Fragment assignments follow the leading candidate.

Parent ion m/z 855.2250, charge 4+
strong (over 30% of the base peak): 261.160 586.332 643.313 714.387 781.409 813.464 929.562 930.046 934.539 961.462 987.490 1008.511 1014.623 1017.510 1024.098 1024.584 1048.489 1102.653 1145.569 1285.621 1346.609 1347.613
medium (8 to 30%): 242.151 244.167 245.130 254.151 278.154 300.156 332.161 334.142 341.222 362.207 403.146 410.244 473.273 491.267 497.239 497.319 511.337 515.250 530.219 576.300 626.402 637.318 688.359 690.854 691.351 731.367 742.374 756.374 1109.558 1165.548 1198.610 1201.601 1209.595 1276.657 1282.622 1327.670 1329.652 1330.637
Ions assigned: 626.40 = y5; 1102.65 = y9; 929.56 = y17^2+; 1014.62 = y19^2+; 491.27 = b4; 731.37 = b13^2+; 511.34 = y4-H2O; 637.32 = b11-H2O^2+
Proposed peptide: AYKQDDDLDKVVAVVAALTTAKPEHLPLLQR
Est. probability: 60%
Alternative assignments: something unlisted - 40%

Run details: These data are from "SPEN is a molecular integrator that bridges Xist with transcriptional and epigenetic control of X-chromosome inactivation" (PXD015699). The sample comes from Mus musculus. Conditions of this sample: material: nuclear extract; extract: GFP-trap immunoprecipitate. Peptides were produced with trypsin as the protease. Peptides were fragmented with HCD and the spectra were recorded on Q Exactive HF-X.